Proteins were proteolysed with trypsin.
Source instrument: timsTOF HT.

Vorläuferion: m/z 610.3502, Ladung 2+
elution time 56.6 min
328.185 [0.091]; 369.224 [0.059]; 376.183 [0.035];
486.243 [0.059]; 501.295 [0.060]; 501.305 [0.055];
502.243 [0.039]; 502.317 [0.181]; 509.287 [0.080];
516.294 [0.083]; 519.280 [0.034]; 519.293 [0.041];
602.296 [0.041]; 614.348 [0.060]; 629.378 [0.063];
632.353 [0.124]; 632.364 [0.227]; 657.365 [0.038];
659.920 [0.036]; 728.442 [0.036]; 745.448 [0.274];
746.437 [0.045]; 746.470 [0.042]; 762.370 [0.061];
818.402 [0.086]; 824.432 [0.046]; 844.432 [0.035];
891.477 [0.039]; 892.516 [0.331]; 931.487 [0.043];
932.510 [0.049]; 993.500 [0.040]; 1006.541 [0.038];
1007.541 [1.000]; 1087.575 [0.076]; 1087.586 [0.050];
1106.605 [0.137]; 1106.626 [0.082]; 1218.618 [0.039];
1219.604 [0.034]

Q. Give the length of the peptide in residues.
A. It has 11 residues.

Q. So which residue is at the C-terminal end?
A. Lysine, written K.

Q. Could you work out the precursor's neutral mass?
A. 1218.686 Da, obtained as 2 × (m/z − 1.00728).

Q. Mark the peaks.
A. 328.185 [b3]; 614.348 [y6-H2O]; 632.364 [y6]; 745.448 [y7]; 892.516 [y8]; 1007.541 [y9]; 1106.605 [y10]

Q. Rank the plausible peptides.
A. LVDFLQ[Deamidated]SIGVK
Match confidence: 95%

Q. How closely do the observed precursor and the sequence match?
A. The deviation from the calculated m/z of 610.3503 is -0.1 ppm.

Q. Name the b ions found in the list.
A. b3.

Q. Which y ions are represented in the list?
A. y6, y7, y8, y9 and y10.

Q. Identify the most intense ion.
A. That peak, m/z 1007.541, is y9: the last 9 residues (DFLQSIGVK), charge 1+.